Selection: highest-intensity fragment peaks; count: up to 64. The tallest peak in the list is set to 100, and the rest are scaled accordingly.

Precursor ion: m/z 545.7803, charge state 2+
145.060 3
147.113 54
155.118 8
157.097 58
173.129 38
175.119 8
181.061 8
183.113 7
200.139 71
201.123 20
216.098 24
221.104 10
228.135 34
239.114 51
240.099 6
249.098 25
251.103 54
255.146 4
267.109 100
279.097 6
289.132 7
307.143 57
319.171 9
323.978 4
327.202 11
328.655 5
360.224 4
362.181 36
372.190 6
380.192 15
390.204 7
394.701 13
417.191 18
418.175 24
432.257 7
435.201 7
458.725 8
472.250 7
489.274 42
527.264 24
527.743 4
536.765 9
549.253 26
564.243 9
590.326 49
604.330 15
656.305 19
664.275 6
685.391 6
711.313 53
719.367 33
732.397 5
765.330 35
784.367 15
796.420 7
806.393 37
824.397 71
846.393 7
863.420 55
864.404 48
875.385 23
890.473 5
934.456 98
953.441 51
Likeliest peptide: GVAGSETGLGSR
Confidence: 99%
Modifications: none | Mass error: +4.2 ppm | Intensity explained: 36% | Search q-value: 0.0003 | Observed mass: 1089.546 Da
Peaks accounted for:
  157.097 b2
  175.119 y1
  200.139 a3
  216.098 int(AGS)
  228.135 b3
  319.171 y3
  372.190 b5
  394.701 y8-H2O^2
  432.257 y4
  458.725 y10-H2O^2
  472.250 y5-NH3
  489.274 y5
  536.765 precursor-H2O^2
  590.326 y6
  719.367 y7
  806.393 y8
  846.393 y9-NH3
  863.420 y9
  934.456 y10

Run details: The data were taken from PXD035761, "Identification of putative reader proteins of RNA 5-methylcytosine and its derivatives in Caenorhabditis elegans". The sample was obtained from Caenorhabditis elegans. Conditions of this sample: material: whole worm lysate, RNA bait pulldown; time: gravid adult; medium: NGM plates with E. coli HB101. Digested with trypsin. Data acquired on Q Exactive. Peaks come from MaxQuant's processed lists, in which most multiply charged fragments are given as 1+.